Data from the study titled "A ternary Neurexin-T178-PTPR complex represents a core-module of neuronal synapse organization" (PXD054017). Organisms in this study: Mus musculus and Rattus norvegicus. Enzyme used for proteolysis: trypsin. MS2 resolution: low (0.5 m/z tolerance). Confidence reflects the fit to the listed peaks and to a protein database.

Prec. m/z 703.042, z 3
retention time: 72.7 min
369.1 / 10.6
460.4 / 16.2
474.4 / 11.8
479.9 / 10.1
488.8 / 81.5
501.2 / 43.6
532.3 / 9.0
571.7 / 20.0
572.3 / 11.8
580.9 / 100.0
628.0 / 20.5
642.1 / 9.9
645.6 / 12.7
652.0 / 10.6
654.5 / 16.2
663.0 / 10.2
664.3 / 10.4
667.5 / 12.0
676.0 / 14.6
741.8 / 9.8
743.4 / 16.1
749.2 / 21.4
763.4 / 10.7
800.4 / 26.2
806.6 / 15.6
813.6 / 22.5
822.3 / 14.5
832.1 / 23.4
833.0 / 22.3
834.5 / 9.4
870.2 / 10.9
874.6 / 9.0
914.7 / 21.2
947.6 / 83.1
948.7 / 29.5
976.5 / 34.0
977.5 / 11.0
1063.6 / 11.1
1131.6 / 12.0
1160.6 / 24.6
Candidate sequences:
#1 GRGVLFLGFPSPGSADNFLR: 90%
PTMs: none; Cleavages seen: 7 of 19; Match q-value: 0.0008; Neutral mass: 2106.104 Da
Identified fragments: 664.3 y5; 822.3 y7; 976.5 y9; 488.8 y9^2; 1063.6 y10; 1160.6 y11; 580.9 y11^2; 654.5 y12^2; 743.4 b7; 800.4 b8; 474.4 b9^2; 1131.6 b11; 532.3 y10^2 or y4-NH3; 947.6 y18^2 or b9; 977.5 y9 isotope